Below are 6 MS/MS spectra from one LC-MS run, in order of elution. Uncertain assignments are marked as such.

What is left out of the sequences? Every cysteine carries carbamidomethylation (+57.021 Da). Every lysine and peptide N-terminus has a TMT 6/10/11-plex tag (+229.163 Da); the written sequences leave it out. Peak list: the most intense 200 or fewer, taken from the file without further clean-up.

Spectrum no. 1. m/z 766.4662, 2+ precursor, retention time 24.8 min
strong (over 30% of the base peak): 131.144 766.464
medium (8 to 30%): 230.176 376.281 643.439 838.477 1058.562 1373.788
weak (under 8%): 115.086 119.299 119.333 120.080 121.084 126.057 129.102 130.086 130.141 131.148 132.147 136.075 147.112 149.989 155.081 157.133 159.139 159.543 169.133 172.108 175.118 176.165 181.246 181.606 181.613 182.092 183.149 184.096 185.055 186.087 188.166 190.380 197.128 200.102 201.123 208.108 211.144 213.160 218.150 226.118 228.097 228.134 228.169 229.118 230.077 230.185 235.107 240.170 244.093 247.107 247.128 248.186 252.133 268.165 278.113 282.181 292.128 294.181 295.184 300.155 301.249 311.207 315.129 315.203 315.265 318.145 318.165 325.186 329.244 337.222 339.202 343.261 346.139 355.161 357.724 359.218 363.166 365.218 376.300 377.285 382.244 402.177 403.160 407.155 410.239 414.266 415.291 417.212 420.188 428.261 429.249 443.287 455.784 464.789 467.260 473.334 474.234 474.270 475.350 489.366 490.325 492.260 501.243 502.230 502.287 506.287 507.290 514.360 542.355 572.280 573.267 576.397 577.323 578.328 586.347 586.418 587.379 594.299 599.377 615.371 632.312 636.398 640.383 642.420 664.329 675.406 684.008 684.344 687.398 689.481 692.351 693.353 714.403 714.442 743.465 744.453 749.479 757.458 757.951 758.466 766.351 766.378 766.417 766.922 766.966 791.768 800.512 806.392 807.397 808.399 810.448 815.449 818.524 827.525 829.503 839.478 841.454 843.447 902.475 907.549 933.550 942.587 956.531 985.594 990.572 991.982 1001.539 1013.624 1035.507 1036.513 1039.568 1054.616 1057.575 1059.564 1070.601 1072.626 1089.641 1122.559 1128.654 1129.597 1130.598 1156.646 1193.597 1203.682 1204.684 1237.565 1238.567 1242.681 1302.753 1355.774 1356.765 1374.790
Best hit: VNVGDEITVK
Match probability: 0.99
Calculated monoisotopic mass: 1530.9023 Da
Peptide ends: one end was not made by the enzyme
Order not shown by the fragments: none
Fragment assignments: 130.141 [reporter ion], 131.144 [reporter ion], 131.148 [reporter ion], 132.147 [reporter ion+i], 301.249 [a1], 329.244 [b1], 376.281 [y1], 377.285 [y1+i], 415.291 [a2], 443.287 [b2], 475.350 [y2], 514.360 [a3], 542.355 [b3], 576.397 [y3], 599.377 [b4], 689.481 [y4], 714.403 [b5], 757.458 [prec-18(2+)], 757.951 [prec-17(2+)], 766.464 [prec(2+)], 766.966 [prec(2+)+i], 800.512 [y5-18], 815.449 [a6], 818.524 [y5], 843.447 [b6], 933.550 [y6], 956.531 [b7], 990.572 [y7], 1039.568 [b8-18], 1057.575 [b8], 1072.626 [y8-17], 1089.641 [y8], 1128.654 [a9], 1156.646 [b9], 1203.682 [y9], 1204.684 [y9+i]

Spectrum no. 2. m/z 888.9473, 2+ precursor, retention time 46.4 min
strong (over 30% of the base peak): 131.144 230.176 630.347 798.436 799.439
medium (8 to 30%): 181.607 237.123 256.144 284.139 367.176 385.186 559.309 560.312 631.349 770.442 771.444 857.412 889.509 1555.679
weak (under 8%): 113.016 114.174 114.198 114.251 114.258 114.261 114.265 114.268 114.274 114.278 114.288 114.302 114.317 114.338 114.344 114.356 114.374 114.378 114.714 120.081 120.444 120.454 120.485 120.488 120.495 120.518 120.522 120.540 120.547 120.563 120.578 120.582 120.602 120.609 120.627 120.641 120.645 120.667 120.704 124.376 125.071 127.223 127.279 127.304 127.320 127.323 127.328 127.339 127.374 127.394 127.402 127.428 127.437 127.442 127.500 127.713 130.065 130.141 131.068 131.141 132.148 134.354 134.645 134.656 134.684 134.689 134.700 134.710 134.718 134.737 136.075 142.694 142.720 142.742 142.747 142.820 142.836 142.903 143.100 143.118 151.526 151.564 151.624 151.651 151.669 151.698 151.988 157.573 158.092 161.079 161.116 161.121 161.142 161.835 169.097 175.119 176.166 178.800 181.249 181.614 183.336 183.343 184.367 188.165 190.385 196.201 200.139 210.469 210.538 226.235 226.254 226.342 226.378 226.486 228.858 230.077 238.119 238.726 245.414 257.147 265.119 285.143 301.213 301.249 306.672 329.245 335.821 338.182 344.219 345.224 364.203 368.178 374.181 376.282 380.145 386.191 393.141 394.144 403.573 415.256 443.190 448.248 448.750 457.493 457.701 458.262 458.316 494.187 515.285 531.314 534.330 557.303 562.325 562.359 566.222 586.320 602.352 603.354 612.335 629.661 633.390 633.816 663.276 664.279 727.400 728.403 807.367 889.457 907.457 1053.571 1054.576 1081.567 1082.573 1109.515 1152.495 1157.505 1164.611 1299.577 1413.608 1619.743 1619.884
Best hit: NNTAPAPWTYDNIA
Match probability: 0.99
Calculated monoisotopic mass: 1775.8682 Da
Peptide ends: one end was not made by the enzyme
Order not shown by the fragments: P7-W8, T9-A14
Fragment assignments: 130.141 [reporter ion], 131.141 [reporter ion], 131.144 [reporter ion], 132.148 [reporter ion+i], 136.075 [immonium Y], 344.219 [b1], 458.262 [b2], 531.314 [a3], 559.309 [b3], 560.312 [b3+i], 602.352 [a4], 603.354 [a4+i], 612.335 [b4-18], 630.347 [b4], 631.349 [b4+i], 727.400 [b5], 728.403 [b5+i], 770.442 [a6], 771.444 [a6+i], 798.436 [b6], 799.439 [b6+i], 1053.571 [a8], 1054.576 [a8+i], 1081.567 [b8], 1082.573 [b8+i], 1164.611 [b9-18]

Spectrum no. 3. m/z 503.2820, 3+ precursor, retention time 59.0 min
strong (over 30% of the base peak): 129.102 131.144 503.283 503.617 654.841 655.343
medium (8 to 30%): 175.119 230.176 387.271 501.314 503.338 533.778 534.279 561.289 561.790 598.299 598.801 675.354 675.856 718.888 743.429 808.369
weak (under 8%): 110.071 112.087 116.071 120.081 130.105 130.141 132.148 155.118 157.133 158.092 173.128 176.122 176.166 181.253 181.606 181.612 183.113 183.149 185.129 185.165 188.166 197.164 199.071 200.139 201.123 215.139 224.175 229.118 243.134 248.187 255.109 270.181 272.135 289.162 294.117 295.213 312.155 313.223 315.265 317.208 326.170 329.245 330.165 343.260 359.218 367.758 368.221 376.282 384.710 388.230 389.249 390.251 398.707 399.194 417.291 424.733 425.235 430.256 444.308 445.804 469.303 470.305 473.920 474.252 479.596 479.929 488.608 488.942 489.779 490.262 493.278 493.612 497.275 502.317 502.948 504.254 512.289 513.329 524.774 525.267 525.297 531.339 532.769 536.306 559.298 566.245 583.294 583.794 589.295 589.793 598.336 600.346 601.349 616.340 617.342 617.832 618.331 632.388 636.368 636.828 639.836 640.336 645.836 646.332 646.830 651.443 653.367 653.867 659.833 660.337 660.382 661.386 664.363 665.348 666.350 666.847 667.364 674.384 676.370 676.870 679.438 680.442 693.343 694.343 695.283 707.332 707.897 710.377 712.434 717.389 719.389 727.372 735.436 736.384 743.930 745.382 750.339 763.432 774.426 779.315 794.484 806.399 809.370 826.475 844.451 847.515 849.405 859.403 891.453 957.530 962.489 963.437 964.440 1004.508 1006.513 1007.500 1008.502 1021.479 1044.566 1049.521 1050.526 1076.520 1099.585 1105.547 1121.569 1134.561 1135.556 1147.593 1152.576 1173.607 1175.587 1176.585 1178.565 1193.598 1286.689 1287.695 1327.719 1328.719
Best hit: LTSENPIDLVR + a sodium ion in place of a proton (+21.982 Da) (site open)
Match probability: 0.40
Other candidates: something unlisted, probability 0.60
Fragment assignments: 112.087 [immonium R-17], 130.141 [reporter ion], 131.144 [reporter ion], 132.148 [reporter ion+i], 158.092 [y1-17], 175.119 [y1], 176.122 [y1+i], 315.265 [a1], 343.260 [b1], 387.271 [y3], 424.733 [y7(2+)], 425.235 [y7(2+)+i], 444.308 [b2], 497.275 [prec-18(3+)], 503.283 [prec(3+)], 503.617 [prec(3+)+i], 513.329 [b3-18], 531.339 [b3], 532.769 [y9(2+)], 583.294 [y10(2+)], 583.794 [y10(2+)+i], 632.388 [a4], 660.382 [b4], 661.386 [b4+i], 717.389 [y6-17], 774.426 [b5], 1121.569 [b8], 1147.593 [y10-18]

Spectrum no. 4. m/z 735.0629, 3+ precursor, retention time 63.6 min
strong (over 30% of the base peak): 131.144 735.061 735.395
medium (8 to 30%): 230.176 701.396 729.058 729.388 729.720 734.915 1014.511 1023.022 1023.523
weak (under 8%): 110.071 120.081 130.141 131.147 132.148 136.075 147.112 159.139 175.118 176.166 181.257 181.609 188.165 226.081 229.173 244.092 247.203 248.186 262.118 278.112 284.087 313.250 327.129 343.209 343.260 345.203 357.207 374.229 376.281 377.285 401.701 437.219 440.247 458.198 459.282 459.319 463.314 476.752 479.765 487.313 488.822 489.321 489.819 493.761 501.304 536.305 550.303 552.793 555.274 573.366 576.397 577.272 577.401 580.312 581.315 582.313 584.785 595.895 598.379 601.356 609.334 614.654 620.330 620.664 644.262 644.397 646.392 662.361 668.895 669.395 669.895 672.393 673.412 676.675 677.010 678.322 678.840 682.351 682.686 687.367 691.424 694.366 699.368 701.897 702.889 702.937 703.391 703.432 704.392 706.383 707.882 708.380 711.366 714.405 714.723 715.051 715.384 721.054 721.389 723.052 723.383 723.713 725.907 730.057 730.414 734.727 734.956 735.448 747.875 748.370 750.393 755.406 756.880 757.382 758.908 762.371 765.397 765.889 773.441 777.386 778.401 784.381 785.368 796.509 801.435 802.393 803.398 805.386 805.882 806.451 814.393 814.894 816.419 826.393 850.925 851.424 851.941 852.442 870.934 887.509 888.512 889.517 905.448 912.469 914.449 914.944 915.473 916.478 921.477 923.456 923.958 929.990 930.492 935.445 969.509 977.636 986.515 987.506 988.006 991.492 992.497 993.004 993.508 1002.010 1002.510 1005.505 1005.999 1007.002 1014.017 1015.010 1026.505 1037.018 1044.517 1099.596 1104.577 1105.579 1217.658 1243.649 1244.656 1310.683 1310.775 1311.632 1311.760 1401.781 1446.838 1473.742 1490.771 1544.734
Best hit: no peptide assigned

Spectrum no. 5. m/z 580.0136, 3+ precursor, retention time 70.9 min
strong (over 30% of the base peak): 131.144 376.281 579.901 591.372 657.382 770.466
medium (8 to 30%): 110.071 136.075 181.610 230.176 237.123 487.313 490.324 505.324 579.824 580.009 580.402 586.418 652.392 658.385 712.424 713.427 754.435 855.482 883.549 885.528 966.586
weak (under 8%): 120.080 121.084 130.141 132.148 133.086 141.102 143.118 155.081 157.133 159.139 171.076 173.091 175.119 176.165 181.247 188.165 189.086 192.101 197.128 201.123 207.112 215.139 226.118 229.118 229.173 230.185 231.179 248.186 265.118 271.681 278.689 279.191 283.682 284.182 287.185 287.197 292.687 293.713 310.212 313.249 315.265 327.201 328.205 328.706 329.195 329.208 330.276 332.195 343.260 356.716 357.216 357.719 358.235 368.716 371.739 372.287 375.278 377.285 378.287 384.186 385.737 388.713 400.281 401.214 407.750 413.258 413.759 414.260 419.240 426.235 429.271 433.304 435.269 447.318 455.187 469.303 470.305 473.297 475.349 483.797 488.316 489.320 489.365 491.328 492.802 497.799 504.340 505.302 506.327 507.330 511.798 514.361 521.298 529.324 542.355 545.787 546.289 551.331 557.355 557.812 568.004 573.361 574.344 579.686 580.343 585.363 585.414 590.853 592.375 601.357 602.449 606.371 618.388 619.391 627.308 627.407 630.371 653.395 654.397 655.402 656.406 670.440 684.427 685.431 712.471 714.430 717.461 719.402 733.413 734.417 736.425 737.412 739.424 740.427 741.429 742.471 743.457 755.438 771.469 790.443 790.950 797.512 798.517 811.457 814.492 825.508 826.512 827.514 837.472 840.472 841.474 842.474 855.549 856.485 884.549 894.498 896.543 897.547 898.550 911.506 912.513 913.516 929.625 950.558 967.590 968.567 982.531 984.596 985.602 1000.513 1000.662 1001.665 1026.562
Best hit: QALDILTYTNK
Match probability: 0.99
Calculated monoisotopic mass: 1737.0078 Da
Peptide ends: one end was not made by the enzyme
Order not shown by the fragments: none
Fragment assignments: 130.141 [reporter ion], 131.144 [reporter ion], 132.148 [reporter ion+i], 136.075 [immonium Y], 197.128 [LT-18 internal], 215.139 [LT internal], 237.123 [TY-28 internal], 265.118 [TY internal], 287.185 [y3-18(2+)], 358.235 [b1], 368.716 [y4-18(2+)], 376.281 [y1], 377.285 [y1+i], 378.287 [y1+2i], 419.240 [y5-18(2+)], 429.271 [b2], 473.297 [y2-17], 490.324 [y2], 491.328 [y2+i], 514.361 [a3], 542.355 [b3], 573.361 [y3-18], 574.344 [prec-17(3+)], 591.372 [y3], 592.375 [y3+i], 657.382 [b4], 658.385 [b4+i], 736.425 [y4-18], 737.412 [y4-17], 742.471 [a5], 754.435 [y4], 755.438 [y4+i], 770.466 [b5], 771.469 [b5+i], 837.472 [y5-18], 855.482 [y5], 856.485 [y5+i], 883.549 [b6], 884.549 [b6+i], 950.558 [y6-18], 966.586 [b7-18], 967.590 [b7-18+i], 968.567 [y6], 984.596 [b7], 985.602 [b7+i]

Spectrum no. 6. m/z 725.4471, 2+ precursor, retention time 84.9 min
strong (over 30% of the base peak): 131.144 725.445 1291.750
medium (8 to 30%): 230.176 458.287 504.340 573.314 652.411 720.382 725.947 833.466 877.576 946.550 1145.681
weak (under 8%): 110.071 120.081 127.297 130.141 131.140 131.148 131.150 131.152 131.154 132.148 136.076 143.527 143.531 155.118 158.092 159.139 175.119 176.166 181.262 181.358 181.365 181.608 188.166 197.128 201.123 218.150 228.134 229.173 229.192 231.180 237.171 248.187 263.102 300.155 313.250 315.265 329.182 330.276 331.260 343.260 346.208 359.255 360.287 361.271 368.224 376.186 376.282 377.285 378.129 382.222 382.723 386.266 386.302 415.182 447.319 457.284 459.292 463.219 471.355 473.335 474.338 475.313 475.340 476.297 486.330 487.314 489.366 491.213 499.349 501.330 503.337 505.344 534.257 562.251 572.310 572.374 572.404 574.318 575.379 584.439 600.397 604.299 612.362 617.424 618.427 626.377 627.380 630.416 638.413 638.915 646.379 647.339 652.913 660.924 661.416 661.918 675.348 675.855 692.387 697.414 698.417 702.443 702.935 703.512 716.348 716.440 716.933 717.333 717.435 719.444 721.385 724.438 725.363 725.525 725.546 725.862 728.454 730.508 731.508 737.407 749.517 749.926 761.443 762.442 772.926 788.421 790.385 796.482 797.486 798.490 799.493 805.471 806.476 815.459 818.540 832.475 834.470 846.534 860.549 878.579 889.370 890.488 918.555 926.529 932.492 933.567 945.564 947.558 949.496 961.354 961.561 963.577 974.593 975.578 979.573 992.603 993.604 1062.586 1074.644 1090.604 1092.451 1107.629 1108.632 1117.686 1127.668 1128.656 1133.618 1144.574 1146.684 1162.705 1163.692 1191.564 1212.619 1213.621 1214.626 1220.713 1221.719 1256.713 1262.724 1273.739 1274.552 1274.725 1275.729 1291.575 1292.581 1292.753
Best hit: LDDFLIKQ
Match probability: 0.99
Calculated monoisotopic mass: 1448.8645 Da
Peptide ends: one end was not made by the enzyme
Order not shown by the fragments: none
Fragment assignments: 120.081 [immonium F], 130.141 [reporter ion], 131.140 [reporter ion], 131.144 [reporter ion], 131.148 [reporter ion], 131.150 [reporter ion], 131.152 [reporter ion], 263.102 [DF internal], 315.265 [a1], 343.260 [b1], 376.186 [DFL internal], 458.287 [b2], 459.292 [b2+i], 471.355 [IK internal], 486.330 [y2-18], 487.314 [y2-17], 504.340 [y2], 505.344 [y2+i], 573.314 [b3], 574.318 [b3+i], 584.439 [LIK internal], 600.397 [y3-17], 617.424 [y3], 618.427 [y3+i], 652.411 [b7(2+)], 652.913 [b7(2+)+i], 692.387 [a4], 716.440 [prec-18(2+)], 716.933 [prec-17(2+)], 717.435 [prec-17(2+)+i], 720.382 [b4], 721.385 [b4+i], 725.445 [prec(2+)], 730.508 [y4], 731.508 [FLIK internal], 805.471 [a5], 806.476 [a5+i], 815.459 [b5-18], 833.466 [b5], 834.470 [b5+i], 860.549 [y5-17], 877.576 [y5], 878.579 [y5+i], 918.555 [a6], 946.550 [b6], 947.558 [b6+i], 974.593 [y6-18], 975.578 [y6-17], 992.603 [y6], 993.604 [y6+i], 1090.604 [y7-17], 1107.629 [y7], 1108.632 [y7+i]

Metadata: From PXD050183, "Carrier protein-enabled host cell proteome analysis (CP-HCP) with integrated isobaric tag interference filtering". The sample under study is from Escherichia coli. The study tests how a high-abundance recombinant protein (BSA) interferes with quantification of E. coli host cell proteins in TMT-multiplexed carrier-proteome experiments. It compares MS2 and MS3 (SPS with real-time search) acquisition methods and introduces an interference detection channel to flag co-isolation and co-fragmentation. Experimental condition: strain: DH5-alpha; material: cell lysate digest; medium: LB broth. Proteolysis was carried out with trypsin. Instrument and fragmentation method: Orbitrap Fusion, HCD.